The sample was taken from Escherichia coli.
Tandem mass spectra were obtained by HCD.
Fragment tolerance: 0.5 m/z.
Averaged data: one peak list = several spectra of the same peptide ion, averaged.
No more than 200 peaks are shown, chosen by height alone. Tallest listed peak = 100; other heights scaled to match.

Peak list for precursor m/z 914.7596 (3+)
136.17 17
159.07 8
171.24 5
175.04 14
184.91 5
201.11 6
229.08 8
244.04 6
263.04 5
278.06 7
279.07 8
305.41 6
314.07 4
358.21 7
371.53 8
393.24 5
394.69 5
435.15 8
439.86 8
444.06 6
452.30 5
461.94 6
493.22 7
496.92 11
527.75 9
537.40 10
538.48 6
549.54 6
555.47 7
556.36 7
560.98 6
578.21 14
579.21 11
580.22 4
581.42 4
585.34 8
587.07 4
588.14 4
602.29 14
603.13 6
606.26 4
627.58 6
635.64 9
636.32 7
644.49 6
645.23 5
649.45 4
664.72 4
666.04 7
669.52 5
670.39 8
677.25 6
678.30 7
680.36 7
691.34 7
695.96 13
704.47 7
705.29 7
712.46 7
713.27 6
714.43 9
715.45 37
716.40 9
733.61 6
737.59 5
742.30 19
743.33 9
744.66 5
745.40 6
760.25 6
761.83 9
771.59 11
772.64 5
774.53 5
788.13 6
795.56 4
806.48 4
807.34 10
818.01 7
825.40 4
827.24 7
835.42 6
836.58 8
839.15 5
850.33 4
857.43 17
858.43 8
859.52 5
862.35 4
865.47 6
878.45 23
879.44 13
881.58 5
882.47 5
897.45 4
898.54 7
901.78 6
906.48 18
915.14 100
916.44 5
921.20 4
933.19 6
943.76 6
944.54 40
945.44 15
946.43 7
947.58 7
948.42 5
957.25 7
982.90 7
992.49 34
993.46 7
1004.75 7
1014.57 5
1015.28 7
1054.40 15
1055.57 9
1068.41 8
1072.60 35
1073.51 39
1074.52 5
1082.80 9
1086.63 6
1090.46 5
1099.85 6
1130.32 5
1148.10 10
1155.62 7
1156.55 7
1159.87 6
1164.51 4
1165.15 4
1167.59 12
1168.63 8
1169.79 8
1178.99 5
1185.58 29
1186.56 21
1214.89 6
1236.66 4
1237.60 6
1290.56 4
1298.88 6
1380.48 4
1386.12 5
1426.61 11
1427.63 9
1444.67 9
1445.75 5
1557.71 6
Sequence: RDQSDIYNYDSSLLQSDYSGLFR 0.99
Chemical formula: C119H176N32O43
Share of listed intensity explained: 37%
From protein: LPS-assembly protein LptD (lptD, P31554)
Residues: 520-542
Organism: Escherichia coli
Fragment ions: Y immonium at 136.17, y1 at 175.04, y3 at 435.15, b7^2 at 439.86, b8^2 at 496.92, b9^2 at 578.21, b5 at 602.29, b5 13C at 603.13, b6 at 715.45, b6 13C at 716.40, y6 at 742.30, y6 13C at 743.33, y7 at 857.43, y7 13C at 858.43, b7 at 878.45, b7 13C at 879.44, y16^2 at 933.19, b16^2 at 943.76, y8 at 944.54, y8 13C at 945.44, b8 at 992.49, b8 13C at 993.46, y17^2 at 1014.57, y9 at 1072.60, b18-18^2 at 1073.51, b18^2 at 1082.80, b9 at 1155.62, y10 at 1185.58, y10 13C at 1186.56, b12 at 1444.67, b12 13C at 1445.75, b13 at 1557.71